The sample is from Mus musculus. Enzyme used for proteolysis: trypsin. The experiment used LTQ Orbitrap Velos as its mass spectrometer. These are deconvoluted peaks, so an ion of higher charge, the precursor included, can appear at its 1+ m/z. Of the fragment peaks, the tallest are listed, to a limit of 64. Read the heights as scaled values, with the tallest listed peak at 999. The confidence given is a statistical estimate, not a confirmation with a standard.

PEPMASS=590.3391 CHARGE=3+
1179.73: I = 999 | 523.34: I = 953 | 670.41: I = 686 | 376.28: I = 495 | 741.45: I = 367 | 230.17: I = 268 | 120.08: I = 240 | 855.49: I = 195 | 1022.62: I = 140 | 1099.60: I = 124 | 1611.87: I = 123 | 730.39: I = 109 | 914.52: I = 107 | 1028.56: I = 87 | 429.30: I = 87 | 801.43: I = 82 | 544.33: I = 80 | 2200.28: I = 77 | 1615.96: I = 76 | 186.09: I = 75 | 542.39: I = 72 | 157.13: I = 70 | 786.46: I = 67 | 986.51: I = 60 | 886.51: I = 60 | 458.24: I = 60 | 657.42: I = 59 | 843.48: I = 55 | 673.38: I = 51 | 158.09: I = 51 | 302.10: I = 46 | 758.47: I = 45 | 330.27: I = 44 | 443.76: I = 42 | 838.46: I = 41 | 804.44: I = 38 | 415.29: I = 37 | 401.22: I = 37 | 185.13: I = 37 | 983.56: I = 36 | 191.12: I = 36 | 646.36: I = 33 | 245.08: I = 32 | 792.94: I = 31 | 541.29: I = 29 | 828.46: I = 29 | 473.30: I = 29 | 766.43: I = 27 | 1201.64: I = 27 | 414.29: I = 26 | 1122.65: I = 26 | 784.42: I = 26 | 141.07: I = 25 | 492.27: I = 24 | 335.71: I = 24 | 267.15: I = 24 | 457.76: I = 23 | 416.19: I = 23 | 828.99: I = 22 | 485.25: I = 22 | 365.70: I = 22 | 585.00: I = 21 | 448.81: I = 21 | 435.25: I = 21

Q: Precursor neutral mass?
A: Take the m/z, subtract 1.00728, multiply what remains by 3, and you get 1767.995 Da.

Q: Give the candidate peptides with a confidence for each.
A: IAK(+229.16)DEGANAFFK(+229.16)
Estimated confidence: 0.99

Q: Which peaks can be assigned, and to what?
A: 120.08 is Imm-F, 157.13 is a2, 158.09 is int(AN-CO), 185.13 is b2, 186.09 is int(AN), 230.17 is whole tag, 245.08 is int(DE), 302.10 is int(DEG), 335.71 is y3++, 376.28 is y1, 429.30 is int(AK(+229.16)), 457.76 is b7++, 473.30 is int(K(+229.16)D), 523.34 is y2, 541.29 is b9-H2O++, 542.39 is b3, 544.33 is int(AK(+229.16)D), 657.42 is b4, 670.41 is y3, 673.38 is int(AK(+229.16)DE), 741.45 is y4, 786.46 is b5, 792.94 is y10++, 828.46 is y11++, 838.46 is y5-NH3, 843.48 is b6, 855.49 is y5, 914.52 is b7, 983.56 is y7, 1028.56 is b8, 1099.60 is b9